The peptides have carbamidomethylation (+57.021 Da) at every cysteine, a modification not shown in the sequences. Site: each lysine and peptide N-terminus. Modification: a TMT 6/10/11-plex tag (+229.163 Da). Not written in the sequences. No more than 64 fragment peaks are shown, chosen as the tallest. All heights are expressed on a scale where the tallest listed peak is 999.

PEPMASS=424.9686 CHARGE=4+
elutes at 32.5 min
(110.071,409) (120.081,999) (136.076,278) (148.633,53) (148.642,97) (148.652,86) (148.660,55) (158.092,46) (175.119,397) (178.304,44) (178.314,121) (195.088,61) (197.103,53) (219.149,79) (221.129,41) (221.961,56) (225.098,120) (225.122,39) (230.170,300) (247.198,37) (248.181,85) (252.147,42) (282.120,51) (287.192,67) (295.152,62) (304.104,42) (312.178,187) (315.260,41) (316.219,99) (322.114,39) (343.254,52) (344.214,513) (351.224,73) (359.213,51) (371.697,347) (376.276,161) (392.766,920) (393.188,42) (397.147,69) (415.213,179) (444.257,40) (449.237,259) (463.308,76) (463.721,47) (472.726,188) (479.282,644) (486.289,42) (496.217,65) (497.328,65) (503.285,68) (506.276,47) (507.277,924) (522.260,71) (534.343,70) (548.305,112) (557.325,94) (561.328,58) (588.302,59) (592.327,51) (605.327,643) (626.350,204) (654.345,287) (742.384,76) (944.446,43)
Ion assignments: y1 at 175.119; y2 at 312.178; y3 at 449.237; y3++ at 225.122; y4 at 548.305; y5 at 605.327; y6 at 742.384; y6++ at 371.697; y7++ at 415.213; y8 at 944.446; y8++ at 472.726; y9++ at 522.260; b1 at 287.192; b2 at 344.214; b3 at 507.277; b4 at 654.345; y1-NH3 at 158.092; y2-NH3 at 295.152; y5-NH3 at 588.302; y8-H2O++ at 463.721; a2 at 316.219; a3 at 479.282; a4 at 626.350; internal-HG at 195.088; internal-SH-CO at 197.103; internal-SH at 225.098; internal-SHG at 282.120; internal-DSHG at 397.147; imm(H) at 110.071; imm(F) at 120.081; imm(Y) at 136.076; cleaved tag at 230.170
Peptide: GGYFVDSHGVHHR
How sure: 0.99
Next best: none
Formula: C73[13C]4H110N23[15N]O20
Calculated monoisotopic mass: 1695.8433 Da
Share of listed intensity explained: 73%
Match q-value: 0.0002

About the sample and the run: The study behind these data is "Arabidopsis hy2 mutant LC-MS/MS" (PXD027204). The sample analysed here came from Arabidopsis thaliana. The sample: strain: Col-4; material: seedlings; genotype: wild type; medium: half-strength Murashige and Skoog, 1% sucrose, agar; fraction: 5. enzyme=trypsin. Instrument: Orbitrap Fusion Lumos, HCD.